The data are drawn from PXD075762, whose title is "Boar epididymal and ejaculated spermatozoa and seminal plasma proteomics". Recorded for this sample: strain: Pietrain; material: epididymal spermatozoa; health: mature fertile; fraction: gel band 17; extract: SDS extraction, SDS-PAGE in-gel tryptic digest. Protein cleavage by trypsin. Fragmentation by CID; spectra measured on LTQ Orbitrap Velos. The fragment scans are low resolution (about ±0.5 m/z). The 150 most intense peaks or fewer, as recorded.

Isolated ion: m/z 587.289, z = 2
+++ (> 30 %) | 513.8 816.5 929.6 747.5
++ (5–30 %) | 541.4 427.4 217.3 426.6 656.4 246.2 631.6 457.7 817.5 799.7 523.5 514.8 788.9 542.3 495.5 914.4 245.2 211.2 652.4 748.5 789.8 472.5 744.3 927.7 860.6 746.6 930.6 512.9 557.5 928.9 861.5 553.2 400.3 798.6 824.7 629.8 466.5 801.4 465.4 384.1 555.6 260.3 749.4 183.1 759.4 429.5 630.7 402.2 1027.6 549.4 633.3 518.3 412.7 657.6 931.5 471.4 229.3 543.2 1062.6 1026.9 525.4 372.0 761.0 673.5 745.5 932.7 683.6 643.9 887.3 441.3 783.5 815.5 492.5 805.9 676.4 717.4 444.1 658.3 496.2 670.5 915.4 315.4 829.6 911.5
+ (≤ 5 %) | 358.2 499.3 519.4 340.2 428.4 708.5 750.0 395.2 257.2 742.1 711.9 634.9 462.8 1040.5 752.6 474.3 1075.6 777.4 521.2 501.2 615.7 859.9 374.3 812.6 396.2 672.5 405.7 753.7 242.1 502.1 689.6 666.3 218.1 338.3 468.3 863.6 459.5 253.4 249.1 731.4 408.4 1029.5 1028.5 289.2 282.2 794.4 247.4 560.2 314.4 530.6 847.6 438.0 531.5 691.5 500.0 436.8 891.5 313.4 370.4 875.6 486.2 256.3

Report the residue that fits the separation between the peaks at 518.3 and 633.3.
A difference of 115.0 is observed; it matches aspartate (D), residue mass 115.0.

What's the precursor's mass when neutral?
1172.563 Da, from (m/z − 1.00728) × 2.

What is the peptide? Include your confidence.
FPLC[Carbamidomethyl]DGSHIK
Conf.: 99%

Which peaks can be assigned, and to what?
y2 (260.3), y5 (541.4), y6 (656.4), y7 (816.5), y8 (929.6), y8^2 (465.4), y9^2 (513.8), b2 (245.2), b3 (358.2), b4 (518.3), b5 (633.3), b7 (777.4), b8 (914.4), y8-H2O (911.5), b3-H2O (340.2), b7-H2O (759.4), a2 (217.3), y7+i (817.5), b8+i (915.4), y8+i (930.6)

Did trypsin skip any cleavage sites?
Count: 0.